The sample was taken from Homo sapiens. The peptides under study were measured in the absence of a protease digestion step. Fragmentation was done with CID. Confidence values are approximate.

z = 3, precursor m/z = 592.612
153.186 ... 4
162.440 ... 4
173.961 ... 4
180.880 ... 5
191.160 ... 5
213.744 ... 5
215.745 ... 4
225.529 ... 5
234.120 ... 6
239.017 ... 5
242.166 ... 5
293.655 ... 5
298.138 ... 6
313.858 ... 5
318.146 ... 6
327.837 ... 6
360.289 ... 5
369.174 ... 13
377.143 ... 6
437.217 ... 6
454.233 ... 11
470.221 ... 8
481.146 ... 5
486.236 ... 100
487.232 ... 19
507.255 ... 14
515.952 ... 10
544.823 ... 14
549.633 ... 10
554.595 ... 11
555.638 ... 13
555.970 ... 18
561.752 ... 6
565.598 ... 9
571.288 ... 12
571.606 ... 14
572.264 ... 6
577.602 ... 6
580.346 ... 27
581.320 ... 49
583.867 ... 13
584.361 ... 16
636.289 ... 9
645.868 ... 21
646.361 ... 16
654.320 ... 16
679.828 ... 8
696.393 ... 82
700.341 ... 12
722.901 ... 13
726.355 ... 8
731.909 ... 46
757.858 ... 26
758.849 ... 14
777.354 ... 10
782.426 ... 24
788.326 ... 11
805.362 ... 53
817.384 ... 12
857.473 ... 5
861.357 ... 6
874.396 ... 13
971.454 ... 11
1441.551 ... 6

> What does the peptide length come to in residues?
Residues: 15.

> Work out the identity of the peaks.
507.255,y5
654.320,y6 +F
817.384,y7 +Y
874.396,y8 +G
971.454,y9 +P
486.236,y9++
636.289,y11++ +YH
700.341,y12++ +K
757.858,y13++ +D
554.595,y14+++ +F
377.143,b3 +NFD
805.362,b6 +KYH
561.752,b9++ +PGY
454.233,y9-CH4SO++
487.232,b4-H2O
788.326,b6-NH3
234.120,a2

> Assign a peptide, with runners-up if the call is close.
NFDKYHPGYFGKVGM(+15.99)
Probability: 0.99